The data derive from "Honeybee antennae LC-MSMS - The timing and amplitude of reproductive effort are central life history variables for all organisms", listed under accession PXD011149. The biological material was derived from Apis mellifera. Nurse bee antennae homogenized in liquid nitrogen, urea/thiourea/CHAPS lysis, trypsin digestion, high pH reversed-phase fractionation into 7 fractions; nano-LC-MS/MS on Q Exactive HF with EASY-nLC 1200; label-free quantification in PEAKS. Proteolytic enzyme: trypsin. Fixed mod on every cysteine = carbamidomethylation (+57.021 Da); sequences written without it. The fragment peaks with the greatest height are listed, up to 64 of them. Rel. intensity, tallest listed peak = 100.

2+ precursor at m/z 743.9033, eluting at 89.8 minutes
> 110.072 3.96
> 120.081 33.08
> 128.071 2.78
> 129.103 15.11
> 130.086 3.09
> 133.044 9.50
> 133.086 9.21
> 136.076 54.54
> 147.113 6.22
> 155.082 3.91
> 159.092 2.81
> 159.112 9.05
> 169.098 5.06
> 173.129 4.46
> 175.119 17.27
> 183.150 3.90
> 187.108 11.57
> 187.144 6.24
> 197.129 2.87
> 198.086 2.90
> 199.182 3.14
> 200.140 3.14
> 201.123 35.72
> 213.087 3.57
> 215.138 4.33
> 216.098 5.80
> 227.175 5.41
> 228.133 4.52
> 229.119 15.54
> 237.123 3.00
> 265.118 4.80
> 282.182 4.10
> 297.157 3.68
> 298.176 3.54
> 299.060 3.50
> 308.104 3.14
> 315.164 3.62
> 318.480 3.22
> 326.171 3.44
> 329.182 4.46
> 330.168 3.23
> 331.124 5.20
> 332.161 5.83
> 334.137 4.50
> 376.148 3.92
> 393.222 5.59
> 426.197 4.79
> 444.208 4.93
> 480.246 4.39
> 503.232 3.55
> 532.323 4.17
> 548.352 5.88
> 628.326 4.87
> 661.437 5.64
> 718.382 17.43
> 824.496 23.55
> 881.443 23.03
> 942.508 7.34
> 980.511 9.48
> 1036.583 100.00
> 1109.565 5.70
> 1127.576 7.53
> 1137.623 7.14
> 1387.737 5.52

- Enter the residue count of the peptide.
  Residue count: 12.

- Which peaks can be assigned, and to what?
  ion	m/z
imm F	120.081
imm Y	136.076
a2	159.112
b2-H2O	169.098
y1	175.119
b2	187.108
int. PD	213.087
int. LL	227.175
int. YT-CO	237.123
int. YT	265.118
b3-H2O	332.161
int. PDY	376.148
y4	548.352
y5	661.437
y6	824.496
y8	1036.583
y9	1137.623
y11	1387.737

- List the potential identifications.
  VSYTPDYIFLLR (firm, 99%)

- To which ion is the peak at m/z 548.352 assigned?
  m/z 548.352 corresponds to y4, i.e. the last 4 residues (FLLR), charge 1+.

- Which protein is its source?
  Clathrin heavy chain (550716, A0A7M7RB98), residues 508 to 519.